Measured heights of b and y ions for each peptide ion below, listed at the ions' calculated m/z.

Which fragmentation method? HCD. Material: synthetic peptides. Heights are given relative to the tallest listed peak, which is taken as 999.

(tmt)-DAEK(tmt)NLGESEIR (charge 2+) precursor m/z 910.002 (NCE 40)
175.119	859	y1
288.203	999	y2
345.197	500	b1
416.234	140	b2
417.246	60	y3
504.278	470	y4
545.277	230	b3
565.335	70	b6^2+
593.845	100	b7^2+
633.320	60	y5
637.867	100	y9^2+
658.367	250	b8^2+
690.342	160	y6
701.883	140	b9^2+
702.388	60	y10^2+
737.907	509	y11^2+
766.404	220	b10^2+
803.426	140	y7
822.946	100	b11^2+
902.535	80	b4
917.469	140	y8
1016.578	130	b5
1129.662	60	b6
1274.727	90	y9
1315.726	60	b8
1403.769	60	y10
1474.806	190	y11
1531.800	50	b10

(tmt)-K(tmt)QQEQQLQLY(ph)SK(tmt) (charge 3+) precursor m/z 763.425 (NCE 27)
294.218	30	b1^2+
376.276	100	y1
410.214	50	y4^2+
422.276	70	b3^2+
463.308	180	y2
474.244	130	y5^2+
486.798	200	b4^2+
530.786	50	y6^2+
550.827	230	b5^2+
587.428	30	b1
614.856	490	b6^2+
658.844	30	y8^2+
671.398	999	b7^2+
706.337	320	y3
735.427	929	b8^2+
791.969	460	b9^2+
819.422	330	y4
913.484	160	b10^2+
947.480	60	y5
972.588	60	b4
1060.564	130	y6
1100.646	40	b5
1228.705	50	b6
1341.789	90	b7

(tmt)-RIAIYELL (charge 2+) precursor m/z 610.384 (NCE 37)
132.102	80	y1
245.186	120	y2
342.242	60	b4^2+
386.271	30	b1
423.774	190	b5^2+
488.295	999	b6^2+
499.355	10	b2
544.837	230	b7^2+
570.393	40	b3
683.477	80	b4
846.540	70	b5
975.582	320	b6
1088.667	30	b7

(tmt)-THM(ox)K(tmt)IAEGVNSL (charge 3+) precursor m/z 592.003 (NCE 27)
219.134	999	y2
578.849	500	b6^2+
721.416	999	b9^2+
778.437	999	b10^2+

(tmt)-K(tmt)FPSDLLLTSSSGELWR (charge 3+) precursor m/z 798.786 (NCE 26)
175.119	130	y1
361.198	40	y2
367.752	60	b2^2+
459.794	30	b4^2+
474.282	70	y3
517.308	989	b5^2+
573.850	440	b6^2+
630.392	999	b7^2+
660.346	100	y5
686.934	929	b8^2+
737.458	420	b9^2+
747.378	110	y6
780.974	160	b10^2+
824.490	80	b11^2+
868.006	50	b12^2+
921.442	330	y8
961.038	170	b14^2+
1017.580	130	b15^2+
1022.490	559	y9
1110.620	70	b16^2+
1135.574	290	y10
1248.658	90	y11
1259.776	40	b7
1361.742	260	y12

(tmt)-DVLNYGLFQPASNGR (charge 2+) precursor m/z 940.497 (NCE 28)
175.119	300	y1
232.140	969	y2
345.197	999	b1
433.215	130	y4
444.266	799	b2
557.350	749	b3
601.305	879	y6
671.393	609	b4
729.364	290	y7
834.456	589	b5
876.432	410	y8
891.477	480	b6
1004.561	460	b7
1046.538	420	y10
1151.630	230	b8
1209.601	250	y11
1279.688	420	b9
1323.644	200	y12
1436.728	130	y13